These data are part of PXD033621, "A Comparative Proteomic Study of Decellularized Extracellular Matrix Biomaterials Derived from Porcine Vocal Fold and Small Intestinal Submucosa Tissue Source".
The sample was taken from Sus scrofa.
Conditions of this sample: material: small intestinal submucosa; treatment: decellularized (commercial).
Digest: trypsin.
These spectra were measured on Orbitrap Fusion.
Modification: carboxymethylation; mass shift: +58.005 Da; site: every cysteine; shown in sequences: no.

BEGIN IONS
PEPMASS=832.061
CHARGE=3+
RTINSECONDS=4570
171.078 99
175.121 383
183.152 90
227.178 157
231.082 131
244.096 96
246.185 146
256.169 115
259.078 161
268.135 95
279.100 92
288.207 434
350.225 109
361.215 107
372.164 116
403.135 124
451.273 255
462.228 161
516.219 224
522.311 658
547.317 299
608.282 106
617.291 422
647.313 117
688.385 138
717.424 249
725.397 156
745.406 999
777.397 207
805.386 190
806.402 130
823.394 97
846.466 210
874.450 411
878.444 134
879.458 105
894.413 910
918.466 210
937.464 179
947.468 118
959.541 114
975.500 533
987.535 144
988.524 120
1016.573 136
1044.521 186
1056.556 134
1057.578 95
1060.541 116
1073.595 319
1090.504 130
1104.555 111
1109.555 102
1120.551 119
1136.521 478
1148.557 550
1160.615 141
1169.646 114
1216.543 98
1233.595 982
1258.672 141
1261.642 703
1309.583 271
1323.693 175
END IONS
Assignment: YDQTIRPICLPCTEGSNQALR
Confidence: 99%
Modified residues: only the fixed ones | Calculated mass: 2493.1628 Da | Matched intensity: 44% | Bonds covered: 14 of 20 | Neutral mass: 2493.161 Da | Stretches of unproven order: Y1-D2, T4-I5, T13-E14, S16-A19
Matched peaks: 175.121: y1; 231.082: int. PC-CO; 244.096: int. DQ; 259.078: int. PC; 279.100: b2; 288.207: y2; 372.164: int. PIC; 608.282: y11-H2O++; 617.291: y11++; 688.385: y6; 745.406: y7; 777.397: b6; 874.450: b7; 937.464: y16++; 959.541: a8; 975.500: y9; 987.535: b8; 1044.521: y18++; 1136.521: y10; 1148.557: b9; 1216.543: y11-NH3; 1261.642: b10